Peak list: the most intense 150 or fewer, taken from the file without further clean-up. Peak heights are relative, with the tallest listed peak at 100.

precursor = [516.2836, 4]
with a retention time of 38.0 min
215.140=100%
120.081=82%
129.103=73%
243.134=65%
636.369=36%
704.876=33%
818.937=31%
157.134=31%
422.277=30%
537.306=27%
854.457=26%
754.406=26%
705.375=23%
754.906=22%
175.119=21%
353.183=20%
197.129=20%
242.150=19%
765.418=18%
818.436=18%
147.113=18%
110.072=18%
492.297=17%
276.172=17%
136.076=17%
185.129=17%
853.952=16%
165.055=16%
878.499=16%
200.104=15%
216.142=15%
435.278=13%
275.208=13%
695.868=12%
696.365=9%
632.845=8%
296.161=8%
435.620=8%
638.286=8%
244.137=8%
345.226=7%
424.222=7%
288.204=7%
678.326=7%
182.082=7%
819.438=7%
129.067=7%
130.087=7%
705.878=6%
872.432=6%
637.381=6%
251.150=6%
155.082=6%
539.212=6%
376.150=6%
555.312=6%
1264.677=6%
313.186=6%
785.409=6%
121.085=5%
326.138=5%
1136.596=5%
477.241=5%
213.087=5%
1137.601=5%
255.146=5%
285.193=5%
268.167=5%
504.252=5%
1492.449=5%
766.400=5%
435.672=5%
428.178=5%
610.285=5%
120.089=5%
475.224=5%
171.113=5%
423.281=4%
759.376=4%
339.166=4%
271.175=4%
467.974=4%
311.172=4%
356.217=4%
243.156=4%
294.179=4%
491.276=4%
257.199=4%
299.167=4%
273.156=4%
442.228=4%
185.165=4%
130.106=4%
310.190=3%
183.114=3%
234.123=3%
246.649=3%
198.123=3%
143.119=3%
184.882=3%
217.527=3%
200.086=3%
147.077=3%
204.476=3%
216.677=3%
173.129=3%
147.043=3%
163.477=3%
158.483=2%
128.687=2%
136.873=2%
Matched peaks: 147.113 y(1), 275.208 y(2), 422.277 y(3), 537.306 y(4), 636.369 y(5), 765.418 y(6), 878.499 y(7), 1136.596 y(9), 1264.677 y(10), 632.845 y(10)^2+, 704.876 y(12)^2+, 754.406 y(13)^2+, 818.436 y(15)^2+, 853.952 y(16)^2+, 243.134 b(2), 356.217 b(3), 555.312 b(6), 129.103 y(1)-18, 130.087 y(1)-17, 257.199 y(2)-18, 695.868 y(12)-18^2+, 215.140 a(2), 129.067 internal AG, 143.119 internal AV-28, 157.134 internal LA-28, 171.113 internal AV, 185.129 internal LA, 200.104 internal AGA, 242.150 internal LAG, 255.146 internal GSK-18, 273.156 internal GSK, 276.172 internal FK, 313.186 internal LAGA, 120.081 Imm-F, 121.085 Imm-F iso1, 130.106 y(1)-18 iso1, 216.142 a(2) iso1, 243.156 internal LAG iso1, 244.137 b(2) iso1, 423.281 y(3) iso1, 696.365 y(12)-18^2+ iso1, 705.375 y(12)^2+ iso1, 705.878 y(12)^2+ iso2, 754.906 y(13)^2+ iso1, 818.937 y(15)^2+ iso1, 819.438 y(15)^2+ iso2, 854.457 y(16)^2+ iso1, 1137.601 y(9) iso1
First choice: IELAGAVGSKEELEVDFKK (very strong, 99%)
Mods: none
Formula: C92H152N22O31
Monoisotopic mass: 2061.0994 Da
Mass error: +2.9 ppm
Intensity explained: 70%
Bonds covered: 14 of 18
From protein: Ubiquitin thioesterase ZRANB1 (ZRANB1, Q9UGI0)
Residues: 233-251
Organism: Homo sapiens
Precursor neutral mass: 2061.105 Da
Residues the ladder does not order: I1-E2, G5-A6, G8-S9

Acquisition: organism=Homo sapiens. Digest: trypsin. Fragmentation = HCD.